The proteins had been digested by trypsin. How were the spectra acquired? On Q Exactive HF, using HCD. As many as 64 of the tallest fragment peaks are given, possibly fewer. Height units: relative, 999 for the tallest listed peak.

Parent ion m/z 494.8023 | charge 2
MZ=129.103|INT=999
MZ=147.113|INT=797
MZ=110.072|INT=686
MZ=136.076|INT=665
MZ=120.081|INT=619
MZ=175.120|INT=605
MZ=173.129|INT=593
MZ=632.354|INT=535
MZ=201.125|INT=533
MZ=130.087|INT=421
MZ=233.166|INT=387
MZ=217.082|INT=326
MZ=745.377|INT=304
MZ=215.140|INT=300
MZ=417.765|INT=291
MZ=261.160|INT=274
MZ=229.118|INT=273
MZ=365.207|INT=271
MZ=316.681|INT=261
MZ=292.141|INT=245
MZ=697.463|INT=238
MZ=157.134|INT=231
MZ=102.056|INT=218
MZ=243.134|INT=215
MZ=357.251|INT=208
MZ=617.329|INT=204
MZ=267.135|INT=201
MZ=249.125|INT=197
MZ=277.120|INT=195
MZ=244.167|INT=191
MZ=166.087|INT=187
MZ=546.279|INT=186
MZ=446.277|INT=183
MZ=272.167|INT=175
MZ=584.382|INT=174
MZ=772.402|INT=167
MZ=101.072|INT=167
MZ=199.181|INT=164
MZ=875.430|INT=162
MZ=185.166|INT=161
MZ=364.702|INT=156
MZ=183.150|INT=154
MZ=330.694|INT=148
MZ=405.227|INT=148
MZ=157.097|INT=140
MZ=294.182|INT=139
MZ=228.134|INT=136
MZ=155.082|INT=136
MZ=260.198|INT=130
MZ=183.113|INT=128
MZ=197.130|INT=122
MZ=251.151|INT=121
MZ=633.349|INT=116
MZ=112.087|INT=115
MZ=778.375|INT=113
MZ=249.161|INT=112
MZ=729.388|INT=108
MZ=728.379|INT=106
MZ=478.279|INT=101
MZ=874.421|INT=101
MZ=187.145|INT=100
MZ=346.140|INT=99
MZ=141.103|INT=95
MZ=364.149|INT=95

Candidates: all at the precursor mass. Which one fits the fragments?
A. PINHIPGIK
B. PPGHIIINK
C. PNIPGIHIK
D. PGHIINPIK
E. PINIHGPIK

Choice D (PGHIINPIK). How many b and y ions match? 4 for A, 4 for B, 4 for C, 13 for D and 7 for E.

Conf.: 0.99
Peak annotations: 110.07 [H immonium] | 129.10 [y1-H2O] | 130.09 [y1-NH3] | 147.11 [y1] | 155.08 [b2] | 260.20 [y2] | 292.14 [b3] | 316.68 [b6²⁺] | 357.25 [y3] | 365.21 [b7²⁺] | 405.23 [b4] | 417.77 [y7²⁺] | 446.28 [y8²⁺] | 478.28 [internal-HIIN] | 584.38 [y5] | 632.35 [b6] | 697.46 [y6]